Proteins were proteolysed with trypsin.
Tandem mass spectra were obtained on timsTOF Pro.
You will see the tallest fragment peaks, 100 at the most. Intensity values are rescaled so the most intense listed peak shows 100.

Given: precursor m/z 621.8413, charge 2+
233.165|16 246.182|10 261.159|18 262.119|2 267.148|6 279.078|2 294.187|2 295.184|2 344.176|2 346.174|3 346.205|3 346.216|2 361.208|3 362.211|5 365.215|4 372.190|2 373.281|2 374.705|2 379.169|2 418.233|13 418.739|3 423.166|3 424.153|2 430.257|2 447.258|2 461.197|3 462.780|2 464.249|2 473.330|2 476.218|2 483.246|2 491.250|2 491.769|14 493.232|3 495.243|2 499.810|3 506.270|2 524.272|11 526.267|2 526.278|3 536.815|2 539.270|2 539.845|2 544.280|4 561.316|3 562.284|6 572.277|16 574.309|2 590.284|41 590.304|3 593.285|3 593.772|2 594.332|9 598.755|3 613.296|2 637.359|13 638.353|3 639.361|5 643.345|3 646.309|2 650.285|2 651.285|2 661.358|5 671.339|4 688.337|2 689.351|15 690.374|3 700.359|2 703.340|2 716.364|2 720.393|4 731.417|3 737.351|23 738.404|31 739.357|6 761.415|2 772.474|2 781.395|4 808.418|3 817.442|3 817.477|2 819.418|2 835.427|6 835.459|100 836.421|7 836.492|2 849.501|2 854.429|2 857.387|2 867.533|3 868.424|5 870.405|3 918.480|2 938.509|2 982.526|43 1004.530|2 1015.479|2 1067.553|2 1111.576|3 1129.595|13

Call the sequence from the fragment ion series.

The 2+ precursor ion, m/z 621.8413, has neutral mass 1241.668 Da.

y fragments, read from the C-terminus, starting with one water and one proton (19.018):
y2 246.182: +227.164 = a mass that would fit K + V
y3 361.208: +115.026 = D
y4 524.272: +163.064 = Y
y5 637.359: +113.087 = L/I
y6 738.404: +101.045 = T
y7 835.459: +97.055 = P
y8 982.526: +147.067 = F
y9 1129.595: +147.069 = F
What is left from the last y ion to MH+: 113.08 = L/I

These steps get as far as LFFPTLYD{227.164}, leaving the gaps open. L stands for leucine or isoleucine, which have the same mass.

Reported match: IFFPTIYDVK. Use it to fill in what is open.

Gap 227.164 -> VK (227.163)
Its calculated mass is 1241.670 Da, and the precursor gives 1241.668.

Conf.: near certain, 99%
Marked peaks:
233.165 → a2
246.182 → y2
261.159 → b2
346.174 → int(FPT)
361.208 → y3
418.233 → y7^2
491.250 → int(IYDV)
491.769 → y8^2
493.232 → int(TIYD)
524.272 → y4
590.284 → int(PTIYD)
637.359 → y5
689.351 → int(PTIYDV)
720.393 → y6-H2O
738.404 → y6
817.442 → y7-H2O
835.459 → y7
982.526 → y8
1111.576 → y9-H2O
1129.595 → y9